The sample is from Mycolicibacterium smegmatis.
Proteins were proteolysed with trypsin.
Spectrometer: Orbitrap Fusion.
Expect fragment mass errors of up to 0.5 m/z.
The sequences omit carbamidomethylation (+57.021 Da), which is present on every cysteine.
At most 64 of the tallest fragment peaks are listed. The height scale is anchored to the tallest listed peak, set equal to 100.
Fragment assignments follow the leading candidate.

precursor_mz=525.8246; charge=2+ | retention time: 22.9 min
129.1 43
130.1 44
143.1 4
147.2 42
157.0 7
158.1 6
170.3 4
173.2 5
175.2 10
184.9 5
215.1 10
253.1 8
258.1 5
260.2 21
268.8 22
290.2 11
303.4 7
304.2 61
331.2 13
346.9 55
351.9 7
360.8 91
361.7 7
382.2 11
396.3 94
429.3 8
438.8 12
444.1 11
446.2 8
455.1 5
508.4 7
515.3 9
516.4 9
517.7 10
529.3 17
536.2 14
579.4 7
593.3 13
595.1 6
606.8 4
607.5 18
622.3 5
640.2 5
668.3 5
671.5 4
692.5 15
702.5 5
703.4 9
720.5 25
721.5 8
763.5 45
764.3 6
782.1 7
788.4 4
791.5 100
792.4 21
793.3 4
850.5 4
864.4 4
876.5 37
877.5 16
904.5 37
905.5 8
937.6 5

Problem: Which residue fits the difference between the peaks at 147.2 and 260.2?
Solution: The gap equals 113.0 and corresponds to leucine or isoleucine (L/I), which has a residue mass of 113.1.

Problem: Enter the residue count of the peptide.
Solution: 9 residues long.

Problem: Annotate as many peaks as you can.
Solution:
* 129.1 = y1-H2O+
* 130.1 = y1-NH3+
* 147.2 = y1+
* 253.1 = b2-NH3+
* 260.2 = y2+
* 268.8 = b4++
* 304.2 = b5++
* 331.2 = y3+
* 360.8 = b6++
* 382.2 = b3-NH3+
* 396.3 = b7++
* 508.4 = a4+
* 515.3 = y5+
* 536.2 = b4+
* 579.4 = a5+
* 607.5 = b5+
* 692.5 = a6+
* 702.5 = b6-H2O+
* 703.4 = b6-NH3+
* 720.5 = b6+
* 721.5 = b6+ iso1
* 791.5 = b7+
* 792.4 = b7+ iso1
* 904.5 = b8+
* 905.5 = b8+ iso1
* 937.6 = y8+

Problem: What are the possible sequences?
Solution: IREHALAIK
Reliability: 99%

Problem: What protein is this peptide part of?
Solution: UPF0336 protein MSMEG_1340 (MSMEG_1340, A0QS40), residues 25 to 33.

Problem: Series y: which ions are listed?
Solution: y1, y2, y3, y5 and y8.

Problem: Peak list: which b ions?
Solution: b4, b5, b6, b7 and b8.